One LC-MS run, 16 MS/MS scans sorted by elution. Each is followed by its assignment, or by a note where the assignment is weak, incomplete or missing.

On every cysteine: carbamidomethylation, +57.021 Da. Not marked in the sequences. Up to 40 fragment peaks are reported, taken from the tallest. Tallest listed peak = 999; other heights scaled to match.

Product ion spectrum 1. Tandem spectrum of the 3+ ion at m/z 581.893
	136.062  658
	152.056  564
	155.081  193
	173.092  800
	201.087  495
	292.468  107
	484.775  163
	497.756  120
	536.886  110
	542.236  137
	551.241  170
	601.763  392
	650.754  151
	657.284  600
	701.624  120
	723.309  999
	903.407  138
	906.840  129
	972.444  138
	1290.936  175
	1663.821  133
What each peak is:
173.092 a2
201.087 b2
551.241 y9-H3PO4++
601.763 y10-H3PO4++
650.754 y10++
723.309 y12-H3PO4++
903.407 y7
972.444 y8-H3PO4
Match: AEDQTES(ph)SCESHRK
Confidence in the match: 75%
Alternatives: AEDQTESSCES(ph)HRK (10%)
The peaks do not settle the modification site.
Observed mass: 1742.657 Da

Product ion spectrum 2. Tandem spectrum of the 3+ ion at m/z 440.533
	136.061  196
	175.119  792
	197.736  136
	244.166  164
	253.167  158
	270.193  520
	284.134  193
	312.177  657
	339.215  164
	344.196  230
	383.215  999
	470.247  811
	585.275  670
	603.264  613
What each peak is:
175.119 y1
253.167 b2-NH3
270.193 b2
284.134 y5-H2O++
312.177 y2
339.215 b3-H3PO4
383.215 y3
470.247 y4
585.275 y5
603.264 b5-H2O
Match: LRS(ph)PSNDSAHR
Confidence in the match: 95%
Bond coverage: 6 of 10
Observed mass: 1318.577 Da
Order not shown by the fragments: L1-R2, S3-N6

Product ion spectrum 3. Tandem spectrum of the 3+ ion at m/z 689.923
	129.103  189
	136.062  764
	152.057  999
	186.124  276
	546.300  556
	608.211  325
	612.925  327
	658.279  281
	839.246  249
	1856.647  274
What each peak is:
129.103 y1-H2O
186.124 b2
546.300 y5
608.211 b6-H3PO4
Match: KGS(ph)GS(ph)EQEGEDEEGGERK
Confidence in the match: 60%
Observed mass: 2066.747 Da

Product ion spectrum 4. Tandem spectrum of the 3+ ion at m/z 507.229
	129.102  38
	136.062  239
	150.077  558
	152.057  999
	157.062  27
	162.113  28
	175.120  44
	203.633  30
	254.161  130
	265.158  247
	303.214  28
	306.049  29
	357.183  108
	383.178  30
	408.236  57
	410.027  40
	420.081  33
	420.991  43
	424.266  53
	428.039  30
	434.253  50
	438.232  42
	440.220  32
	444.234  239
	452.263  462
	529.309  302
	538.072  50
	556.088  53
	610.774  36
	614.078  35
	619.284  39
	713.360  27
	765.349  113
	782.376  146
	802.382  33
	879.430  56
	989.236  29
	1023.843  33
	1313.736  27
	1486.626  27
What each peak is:
129.102 y1-H2O
254.161 b2
265.158 y4++
303.214 y2
357.183 y6-H3PO4++
424.266 a4
434.253 b4-H2O
452.263 b4
529.309 y4
713.360 y6-H3PO4
Match: RPPTPCS(ph)DPERK
Confidence in the match: 90%
Bond coverage: 4 of 11
Observed mass: 1518.665 Da
Order not shown by the fragments: R1-P2, P3-T4, P5-D8, P9-E10, R11-K12

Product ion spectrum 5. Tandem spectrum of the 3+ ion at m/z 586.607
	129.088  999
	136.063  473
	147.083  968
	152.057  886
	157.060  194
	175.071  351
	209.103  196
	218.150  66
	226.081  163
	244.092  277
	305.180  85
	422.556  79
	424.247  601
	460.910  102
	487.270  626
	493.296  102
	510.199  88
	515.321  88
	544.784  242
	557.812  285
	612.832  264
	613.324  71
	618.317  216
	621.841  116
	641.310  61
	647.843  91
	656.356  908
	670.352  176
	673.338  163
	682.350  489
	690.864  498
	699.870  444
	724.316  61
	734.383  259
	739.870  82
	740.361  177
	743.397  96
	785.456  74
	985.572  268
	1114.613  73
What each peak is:
157.060 b2-H2O
175.071 b2
218.150 y2
244.092 b3-H2O
305.180 y3
493.296 y9++
515.321 y5
557.812 y10++
612.832 y11-H2O++
613.324 y11-NH3++
621.841 y11++
656.356 y12-H3PO4++
699.870 y13-H3PO4++
743.397 y14-H3PO4++
785.456 y7
985.572 y9
1114.613 y10
Match: SSSSS(ph)QESLNRPLSAK
Confidence in the match: 90%
Alternatives: SSSS(ph)SQESLNRPLSAK (5%)
The peaks do not settle the modification site.
Bond coverage: 8 of 15
Observed mass: 1756.799 Da
Order not shown by the fragments: S3-S5, S8-L9, N10-R11, P12-L13, A15-K16

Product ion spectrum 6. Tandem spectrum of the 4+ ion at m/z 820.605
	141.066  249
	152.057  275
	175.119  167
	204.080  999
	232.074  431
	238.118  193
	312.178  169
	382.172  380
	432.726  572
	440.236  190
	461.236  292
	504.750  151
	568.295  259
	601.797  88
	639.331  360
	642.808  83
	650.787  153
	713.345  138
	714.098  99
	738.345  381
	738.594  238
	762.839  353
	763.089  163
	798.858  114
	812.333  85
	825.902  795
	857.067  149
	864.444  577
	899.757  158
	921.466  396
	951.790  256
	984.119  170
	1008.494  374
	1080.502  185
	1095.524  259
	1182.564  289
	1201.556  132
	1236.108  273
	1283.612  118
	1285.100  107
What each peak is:
175.119 y1
204.080 a2
232.074 b2
312.178 y2
432.726 y7++
440.236 y3
461.236 y8++
504.750 y9++
568.295 y4
639.331 y5
713.345 y14++
762.839 y31++++
763.089 y31++++ isotope
825.902 y17++
857.067 y26+++
864.444 y7
921.466 y8
1008.494 y9
1095.524 y10
1182.564 y11
1236.108 y26-H3PO4++
1283.612 y12
1285.100 y26++
Match: CAPSAGS(ph)PAAAVGRES(ph)PGAAATSSSGPQAQQHR
Confidence in the match: 75%
Alternatives: CAPS(ph)AGSPAAAVGRES(ph)PGAAATSSSGPQAQQHR (20%)
The peaks do not settle the modification site.
Observed mass: 3278.391 Da

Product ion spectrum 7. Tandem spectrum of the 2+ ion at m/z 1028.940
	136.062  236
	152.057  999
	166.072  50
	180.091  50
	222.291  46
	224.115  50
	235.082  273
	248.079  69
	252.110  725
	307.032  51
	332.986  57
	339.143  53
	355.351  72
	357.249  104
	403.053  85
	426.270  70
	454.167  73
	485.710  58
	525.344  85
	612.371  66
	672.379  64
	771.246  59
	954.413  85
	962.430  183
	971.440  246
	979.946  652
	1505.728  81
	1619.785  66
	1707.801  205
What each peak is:
224.115 a2
235.082 b2-NH3
252.110 b2
339.143 b3
357.249 y3
426.270 y4-H3PO4
454.167 b4
525.344 y5-H3PO4
612.371 y6-H3PO4
979.946 p-H3PO4++
1505.728 y15-H3PO4
1707.801 y17-H3PO4
Match: NHSDSSTSESEVSSVS(ph)PLK
Confidence in the match: 75%
Alternatives: NHSDSSTSESEVSS(ph)VSPLK (5%)
The peaks do not settle the modification site.
Observed mass: 2055.865 Da

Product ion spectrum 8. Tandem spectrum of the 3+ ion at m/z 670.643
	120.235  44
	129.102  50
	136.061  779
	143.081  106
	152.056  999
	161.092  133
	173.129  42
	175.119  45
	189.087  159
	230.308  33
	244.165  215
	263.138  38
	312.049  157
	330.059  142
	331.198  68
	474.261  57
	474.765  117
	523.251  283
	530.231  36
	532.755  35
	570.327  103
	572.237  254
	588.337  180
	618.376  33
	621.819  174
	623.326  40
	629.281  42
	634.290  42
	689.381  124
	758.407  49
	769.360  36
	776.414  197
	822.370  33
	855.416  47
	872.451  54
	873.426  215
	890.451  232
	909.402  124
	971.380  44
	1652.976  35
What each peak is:
129.102 y1-H2O
161.092 a2
189.087 b2
244.165 y2
331.198 y3
570.327 y6-H2O
588.337 y6
629.281 y12++
689.381 y7
758.407 y8-H2O
776.414 y8
822.370 b9-H3PO4
872.451 y9-H2O
873.426 y9-NH3
890.451 y9
909.402 b10-H3PO4
Match: STPSHGSVS(ph)SLNSTGSLSPK
Confidence in the match: 40%
Alternatives: STPSHGS(ph)VSSLNSTGSLSPK (30%); STPS(ph)HGSVSSLNSTGSLSPK (10%); STPSHGSVSS(ph)LNSTGSLSPK (10%)
The peaks do not settle the modification site.
Observed mass: 2008.907 Da

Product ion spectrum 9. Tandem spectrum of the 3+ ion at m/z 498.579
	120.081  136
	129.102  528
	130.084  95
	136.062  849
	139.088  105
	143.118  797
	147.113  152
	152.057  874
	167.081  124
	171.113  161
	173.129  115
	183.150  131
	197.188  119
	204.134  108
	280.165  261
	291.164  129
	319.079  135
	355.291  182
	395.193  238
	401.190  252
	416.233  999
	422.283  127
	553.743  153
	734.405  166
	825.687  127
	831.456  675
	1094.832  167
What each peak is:
129.102 y1-H2O
130.084 y1-NH3
143.118 a2
147.113 y1
171.113 b2
204.134 y2
291.164 y3
416.233 y8++
734.405 y7
831.456 y8
Match: AVS(ph)PLDPSKEVSGK
Confidence in the match: 90%
Bond coverage: 6 of 13
Observed mass: 1492.715 Da
Order not shown by the fragments: A1-V2, S3-D6, S8-V11

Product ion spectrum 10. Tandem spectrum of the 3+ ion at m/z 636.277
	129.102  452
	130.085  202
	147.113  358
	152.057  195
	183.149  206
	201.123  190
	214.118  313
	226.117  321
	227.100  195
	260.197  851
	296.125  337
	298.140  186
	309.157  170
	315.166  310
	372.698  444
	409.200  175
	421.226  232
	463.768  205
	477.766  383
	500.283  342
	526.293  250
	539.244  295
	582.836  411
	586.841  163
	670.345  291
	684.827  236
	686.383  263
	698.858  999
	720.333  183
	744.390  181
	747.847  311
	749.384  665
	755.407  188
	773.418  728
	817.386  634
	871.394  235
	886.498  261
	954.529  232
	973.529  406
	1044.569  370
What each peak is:
129.102 y1-H2O
130.085 y1-NH3
147.113 y1
214.118 b3
260.197 y2
298.140 int(PEA)
315.166 b4
684.827 y13++
686.383 y7-H3PO4
747.847 y15-H3PO4++
773.418 y8-H3PO4
871.394 y8
886.498 y9-H3PO4
973.529 y10-H3PO4
1044.569 y11-H3PO4
Match: GGVTGS(ph)PEASISGS(ph)KGDLK
Confidence in the match: 90%
Alternatives: GGVTGS(ph)PEASIS(ph)GSKGDLK (5%)
The peaks do not settle the modification site.
Bond coverage: 6 of 18
Observed mass: 1905.809 Da
Order not shown by the fragments: G1-V3, G5-S6, P7-I11, S12-D17

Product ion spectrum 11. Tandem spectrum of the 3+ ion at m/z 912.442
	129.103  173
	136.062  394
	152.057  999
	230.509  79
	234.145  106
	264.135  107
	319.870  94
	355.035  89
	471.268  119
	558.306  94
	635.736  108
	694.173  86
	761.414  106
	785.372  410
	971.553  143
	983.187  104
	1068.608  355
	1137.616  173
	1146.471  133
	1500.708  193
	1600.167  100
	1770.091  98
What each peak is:
129.103 y1-H2O
234.145 y2
761.414 y8
785.372 b15-H3PO4++
971.553 y10
1068.608 y11
1137.616 y12-H3PO4
1500.708 b14
Match: RGAWGNNMNSGLNKS(ph)PPLGGAQTISK
Confidence in the match: 55%
Observed mass: 2734.304 Da

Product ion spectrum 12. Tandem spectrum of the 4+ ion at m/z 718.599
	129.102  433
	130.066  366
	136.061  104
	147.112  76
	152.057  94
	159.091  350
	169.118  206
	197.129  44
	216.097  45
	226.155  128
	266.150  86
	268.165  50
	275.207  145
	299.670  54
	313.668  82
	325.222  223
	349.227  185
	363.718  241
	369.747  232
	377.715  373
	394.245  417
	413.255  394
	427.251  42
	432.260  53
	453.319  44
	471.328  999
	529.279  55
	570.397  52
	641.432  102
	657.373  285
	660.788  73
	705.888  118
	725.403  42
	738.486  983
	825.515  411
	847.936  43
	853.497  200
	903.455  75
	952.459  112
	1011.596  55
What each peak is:
129.102 y1-H2O
147.112 y1
159.091 imm. W
197.129 int(PV)
216.097 int(QS)
226.155 b2
266.150 int(PPA)
268.165 int(PAV)
275.207 y2
325.222 int(PVK)
369.747 y7++
377.715 b8-H3PO4++
394.245 b4
427.251 b9-H3PO4++
453.319 y4-H2O
471.328 y4
570.397 y5
641.432 y6
705.888 y13++
738.486 y7
825.515 y8
853.497 b9-H3PO4
952.459 y17-NH3++
1011.596 y9
Match: KPPAPPS(ph)PVQSQS(ph)PSTNWSPAVPVKK
Confidence in the match: 45%
Alternatives: KPPAPPS(ph)PVQSQSPS(ph)TNWSPAVPVKK (25%); KPPAPPS(ph)PVQS(ph)QSPSTNWSPAVPVKK (15%); KPPAPPS(ph)PVQSQSPST(ph)NWSPAVPVKK (10%)
The peaks do not settle the modification site.
Observed mass: 2870.367 Da

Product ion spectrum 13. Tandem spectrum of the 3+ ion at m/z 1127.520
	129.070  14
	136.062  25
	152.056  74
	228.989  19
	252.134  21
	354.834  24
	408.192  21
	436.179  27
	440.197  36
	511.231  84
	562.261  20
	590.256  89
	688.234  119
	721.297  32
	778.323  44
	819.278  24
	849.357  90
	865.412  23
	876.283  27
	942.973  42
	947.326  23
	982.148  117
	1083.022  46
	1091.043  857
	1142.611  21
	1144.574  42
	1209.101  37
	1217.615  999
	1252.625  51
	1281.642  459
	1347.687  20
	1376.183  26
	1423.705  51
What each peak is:
252.134 int(PPG)
436.179 b5-H3PO4
440.197 int(PPGMG)
511.231 int(PPGMGA)
590.256 b7-H3PO4
688.234 b7
721.297 b8-H3PO4
778.323 b9-H3PO4
819.278 b8
849.357 b10-H3PO4
942.973 y21++
947.326 b10
1091.043 y25++
1144.574 y12
1209.101 y28-NH3++
1217.615 y28++
1281.642 y30++
Match: (pyro)-QSGT(ph)PPGMGAPGVPGAAGVGGAGGREPSTASGGGQLNR
Confidence in the match: 55%
Alternatives: (pyro)-QS(ph)GTPPGMGAPGVPGAAGVGGAGGREPSTASGGGQLNR (5%)
The peaks do not settle the modification site.
Observed mass: 3379.538 Da

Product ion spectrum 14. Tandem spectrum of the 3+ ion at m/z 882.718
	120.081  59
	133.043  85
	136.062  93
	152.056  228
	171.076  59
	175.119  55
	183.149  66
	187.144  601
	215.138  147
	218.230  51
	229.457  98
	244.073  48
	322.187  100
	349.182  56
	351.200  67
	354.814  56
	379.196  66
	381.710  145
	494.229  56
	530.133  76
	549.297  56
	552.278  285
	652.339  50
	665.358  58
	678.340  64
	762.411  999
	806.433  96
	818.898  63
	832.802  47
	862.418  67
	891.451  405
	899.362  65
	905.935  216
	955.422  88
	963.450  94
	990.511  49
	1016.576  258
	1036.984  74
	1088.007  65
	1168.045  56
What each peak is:
120.081 imm. F
133.043 imm. C(cam)
175.119 y1
187.144 a2
215.138 b2
349.182 y3
549.297 y5
652.339 y12-H3PO4++
678.340 y6
806.433 y7
818.898 y15-H3PO4++
862.418 y16-H3PO4++
905.935 y17-H3PO4++
963.450 y18-H3PO4++
1016.576 y9
1036.984 y19-H3PO4++
Match: TICTFDSSGFESMS(ph)PIKETVSSR
Confidence in the match: 80%
Alternatives: TICTFDSSGFES(ph)MSPIKETVSSR (15%)
The peaks do not settle the modification site.
Observed mass: 2645.132 Da

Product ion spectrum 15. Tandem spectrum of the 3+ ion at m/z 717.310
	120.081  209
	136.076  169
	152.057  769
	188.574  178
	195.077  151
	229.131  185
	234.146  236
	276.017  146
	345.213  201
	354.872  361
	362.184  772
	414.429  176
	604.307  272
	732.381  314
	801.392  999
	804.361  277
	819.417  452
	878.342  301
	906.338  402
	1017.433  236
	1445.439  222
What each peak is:
229.131 b4-H2O++
234.146 y2
362.184 b3
604.307 b5
732.381 b7
801.392 b8-H2O
878.342 y8-H3PO4
Match: (pyro)-QLHLEGASLELS(ph)DDDTESK
Confidence in the match: 40%
Alternatives: (pyro)-QLHLEGASLELSDDDT(ph)ESK (35%); (pyro)-QLHLEGAS(ph)LELSDDDTESK (5%)
The peaks do not settle the modification site.
Observed mass: 2148.908 Da

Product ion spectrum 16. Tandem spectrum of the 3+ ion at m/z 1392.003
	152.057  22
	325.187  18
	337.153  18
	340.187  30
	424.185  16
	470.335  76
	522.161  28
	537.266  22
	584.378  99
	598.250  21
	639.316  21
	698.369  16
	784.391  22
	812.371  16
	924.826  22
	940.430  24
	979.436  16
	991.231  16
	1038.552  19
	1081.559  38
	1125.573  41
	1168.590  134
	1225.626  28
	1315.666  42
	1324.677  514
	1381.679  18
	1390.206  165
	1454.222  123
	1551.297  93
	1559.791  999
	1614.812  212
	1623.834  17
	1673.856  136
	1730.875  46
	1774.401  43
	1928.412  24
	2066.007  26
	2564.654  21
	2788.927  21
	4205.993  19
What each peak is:
325.187 int(NPL)
340.187 int(PIE)
470.335 y4
522.161 b5-H2O
584.378 y5
1038.552 y19++
1125.573 y21++
1168.590 b12-H3PO4
1225.626 y23++
1315.666 y25-H2O++
1324.677 y25++
1381.679 y26-NH3++
1390.206 y26++
1551.297 y29-NH3++
1559.791 y29++
1614.812 y30-H2O++
1623.834 y30++
1730.875 y32++
1774.401 y33++
Match: SSS(ph)PTSSLTQPIEMPTLSSSPTEERPTVGPGQQDNPLLK
Confidence in the match: 60%
Alternatives: SS(ph)SPTSSLTQPIEMPTLSSSPTEERPTVGPGQQDNPLLK (15%); S(ph)SSPTSSLTQPIEMPTLSSSPTEERPTVGPGQQDNPLLK (10%)
The peaks do not settle the modification site.
Observed mass: 4172.987 Da

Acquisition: Sample organism: Homo sapiens. The study asks how bone marrow adipocytes change the signalling of acute lymphoblastic leukaemia cells. Nalm-6 cells were co-cultured with 3T3-L1 adipocytes or pre-adipocytes for 24 or 72 h, then profiled by label-free phosphoproteomics. There were two biological replicates per condition, each injected twice. Experimental condition: strain: Nalm-6; material: leukaemia cells isolated from co-culture; health: acute lymphoblastic leukaemia; medium: RPMI 1640 with 10% FBS; extract: phosphopeptides (TiO2 enrichment). Protein digestion was performed with trypsin. Measurements were performed with Q Exactive as the instrument.